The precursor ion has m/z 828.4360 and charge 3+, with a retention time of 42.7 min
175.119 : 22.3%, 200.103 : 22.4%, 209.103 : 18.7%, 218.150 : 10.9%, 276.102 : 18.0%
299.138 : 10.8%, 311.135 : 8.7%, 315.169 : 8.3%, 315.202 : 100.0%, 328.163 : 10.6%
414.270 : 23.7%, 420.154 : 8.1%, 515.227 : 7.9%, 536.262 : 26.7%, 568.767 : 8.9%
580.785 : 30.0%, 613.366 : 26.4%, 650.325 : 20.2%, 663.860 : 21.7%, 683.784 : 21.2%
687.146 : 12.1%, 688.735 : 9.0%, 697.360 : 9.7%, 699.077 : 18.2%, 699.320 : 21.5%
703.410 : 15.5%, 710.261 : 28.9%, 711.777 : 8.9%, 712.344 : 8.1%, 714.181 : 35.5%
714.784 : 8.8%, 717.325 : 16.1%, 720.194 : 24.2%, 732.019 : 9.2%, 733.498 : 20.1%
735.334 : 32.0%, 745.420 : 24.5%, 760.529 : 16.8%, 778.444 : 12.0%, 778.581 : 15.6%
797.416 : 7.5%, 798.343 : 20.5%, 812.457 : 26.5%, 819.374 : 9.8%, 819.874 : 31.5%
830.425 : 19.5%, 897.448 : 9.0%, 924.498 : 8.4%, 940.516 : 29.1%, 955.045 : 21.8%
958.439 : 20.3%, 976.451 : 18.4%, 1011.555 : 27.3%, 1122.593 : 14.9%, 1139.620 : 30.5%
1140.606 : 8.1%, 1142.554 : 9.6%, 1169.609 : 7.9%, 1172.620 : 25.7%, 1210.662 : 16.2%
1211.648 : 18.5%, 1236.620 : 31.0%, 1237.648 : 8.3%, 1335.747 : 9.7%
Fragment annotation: {"y(3)": 315.202, "b(7)": 735.334, "y(11)": 1139.620, "y(9)": 940.516, "y(10)": 1011.555, "y(8)": 812.457, "y(6)": 613.366, "y(4)": 414.270, "b(10)-H2O": 958.439, "b(10)": 976.451, "b(2)": 276.102, "y(12)": 1210.662, "b(7)-H2O": 717.325, "y(11)-NH3": 1122.593, "y(2)": 218.150, "int QAQ": 328.163, "b(12)-H2O": 1142.554, "b(4)": 420.154, "b(5)-H2O": 515.227}
Assignment: M(+15.99)QGSITTPGSIALAQAQAQAQVPAK (0.99)
Elemental formula: C105H179N31O36S; Monoisotopic mass: 2482.2850 Da; Explained intensity: 37%; Cleavages seen: 13 of 24; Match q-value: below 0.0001; Taxon: Homo sapiens; Measured neutral mass: 2482.286 Da; Residues the ladder does not order: M1-Q2, G3-S4, I5-T7, P8-S10, I11-L13, A18-Q19, A20-Q21, A24-K25

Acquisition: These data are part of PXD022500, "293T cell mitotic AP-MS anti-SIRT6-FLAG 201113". The sample analysed here came from Homo sapiens. Sample conditions: strain: HEK293T; material: cells; treatment: paclitaxel (mitotic arrest); time: mitosis; medium: DMEM with 10% fetal bovine serum; extract: anti-FLAG immunoprecipitation, in-gel digest. Digestion was done with trypsin. Instrument: Q Exactive HF; fragmentation: HCD.